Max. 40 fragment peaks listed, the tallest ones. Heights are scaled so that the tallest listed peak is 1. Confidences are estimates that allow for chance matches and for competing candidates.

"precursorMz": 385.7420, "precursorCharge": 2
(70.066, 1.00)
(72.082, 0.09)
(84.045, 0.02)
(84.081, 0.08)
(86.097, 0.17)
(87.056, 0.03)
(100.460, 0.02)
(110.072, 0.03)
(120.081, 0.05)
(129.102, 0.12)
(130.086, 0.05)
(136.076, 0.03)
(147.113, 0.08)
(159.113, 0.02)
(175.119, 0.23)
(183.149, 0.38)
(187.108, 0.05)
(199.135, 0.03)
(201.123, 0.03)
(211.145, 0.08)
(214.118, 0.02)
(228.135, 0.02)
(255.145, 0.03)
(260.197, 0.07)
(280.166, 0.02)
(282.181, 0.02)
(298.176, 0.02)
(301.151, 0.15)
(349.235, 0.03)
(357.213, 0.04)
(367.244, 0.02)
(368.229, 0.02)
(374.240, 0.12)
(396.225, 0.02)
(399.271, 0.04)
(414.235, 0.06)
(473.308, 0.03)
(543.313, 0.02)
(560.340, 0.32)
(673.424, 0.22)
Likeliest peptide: PLSVNLK
ID confidence: confident, 99%
Modified residues: none; Share of listed intensity explained: 85%; Observed mass: 769.469 Da
Peak labels: 70.066 -> imm(P), 72.082 -> imm(V), 84.081 -> imm(K-NH3), 86.097 -> imm(L/I), 87.056 -> imm(N), 129.102 -> y1-H2O, 130.086 -> y1-NH3, 147.113 -> y1, 159.113 -> int. SV-CO, 183.149 -> a2, 187.108 -> int. SV, 201.123 -> int. LS, 211.145 -> b2, 214.118 -> int. VN, 228.135 -> int. NL, 260.197 -> y2, 280.166 -> b3-H2O, 298.176 -> b3, 301.151 -> int. SVN, 357.213 -> y3-NH3, 374.240 -> y3, 414.235 -> int. LSVN, 473.308 -> y4, 543.313 -> y5-NH3, 560.340 -> y5, 673.424 -> y6

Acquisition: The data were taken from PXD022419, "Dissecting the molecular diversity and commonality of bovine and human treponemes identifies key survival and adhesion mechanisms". The sample: organism: Treponema phagedenis; material: cell pellet. Cleaved with trypsin. Instrument = Q Exactive.